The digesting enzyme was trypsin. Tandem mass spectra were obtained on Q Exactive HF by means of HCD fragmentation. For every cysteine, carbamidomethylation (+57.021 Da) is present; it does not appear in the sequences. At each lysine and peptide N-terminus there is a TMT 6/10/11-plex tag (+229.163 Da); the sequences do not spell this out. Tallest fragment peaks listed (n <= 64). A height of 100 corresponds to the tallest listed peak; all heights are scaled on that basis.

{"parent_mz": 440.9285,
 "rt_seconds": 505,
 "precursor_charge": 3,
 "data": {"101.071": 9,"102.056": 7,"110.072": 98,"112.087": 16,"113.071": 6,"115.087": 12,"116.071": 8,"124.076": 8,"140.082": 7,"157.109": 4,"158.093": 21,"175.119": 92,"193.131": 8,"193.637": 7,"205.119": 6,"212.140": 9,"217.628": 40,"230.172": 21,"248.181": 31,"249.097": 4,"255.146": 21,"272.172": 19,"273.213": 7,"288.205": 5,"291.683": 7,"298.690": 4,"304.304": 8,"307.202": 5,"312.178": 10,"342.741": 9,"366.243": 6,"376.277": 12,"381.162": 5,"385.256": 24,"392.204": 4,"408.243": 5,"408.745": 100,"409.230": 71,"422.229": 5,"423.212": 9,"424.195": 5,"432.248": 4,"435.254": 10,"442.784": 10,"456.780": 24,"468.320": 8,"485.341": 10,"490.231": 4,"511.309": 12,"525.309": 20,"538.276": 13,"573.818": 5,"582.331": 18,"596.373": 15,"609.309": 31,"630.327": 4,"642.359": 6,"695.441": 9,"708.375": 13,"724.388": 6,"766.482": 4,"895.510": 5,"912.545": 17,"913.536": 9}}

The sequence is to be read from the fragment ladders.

The 3+ precursor at m/z 440.9285 corresponds to a neutral mass of 1319.764 Da.

Reading from the C-terminal end, the y series starts at water plus a proton (19.018):
y1 175.119: +156.101 = R
y2 272.172: +97.053 = P
y3 409.230: +137.058 = H
y4 538.276: +129.046 = E
y5 609.309: +71.033 = A
y6 708.375: +99.066 = V
Gap between the last y ion and the whole peptide (MH+): 612.40 = residues not identified by this step

The b series is read from the N-terminus and starts from a proton (1.007):
b2 485.341: +484.334 = tentatively R + V, after taking off the terminal +229.16, order unknown
b(n) 912.545: +427.204 = residues not identified by this step
The gap from the last b ion to the whole peptide (MH+, less water) is 390.22, which corresponds to residues not identified by this step

From b 485.341, y 708.375 and the neutral mass: 128.06 = Q

Reading, N- to C-terminus: <gap 484.334>QVAEHPR (unresolved stretches are given as masses).

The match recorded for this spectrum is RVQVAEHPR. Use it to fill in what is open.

Gap 484.334 -> (tmt)-RV (484.332)
Its calculated mass is 1319.763 Da, and the precursor gives 1319.764.

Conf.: 99%
Assignments: 175.119 = y(1); 272.172 = y(2); 409.230 = y(3); 205.119 = y(3)²⁺; 538.276 = y(4); 609.309 = y(5); 708.375 = y(6); 193.637 = b(1)²⁺; 485.341 = b(2); 307.202 = b(3)²⁺; 912.545 = b(6); 456.780 = b(6)²⁺; 525.309 = b(7)²⁺; 157.109 = y(1)-H2O; 158.093 = y(1)-NH3; 255.146 = y(2)-NH3; 392.204 = y(3)-NH3; 596.373 = b(3)-NH3; 298.690 = b(3)-NH3²⁺; 695.441 = b(4)-NH3; 766.482 = b(5)-NH3; 895.510 = b(6)-NH3; 435.254 = precursor-NH3³⁺; 101.071 = imm. Q; 102.056 = imm. E; 110.072 = imm. H; 112.087 = imm. R-NH3; 230.172 = tag ion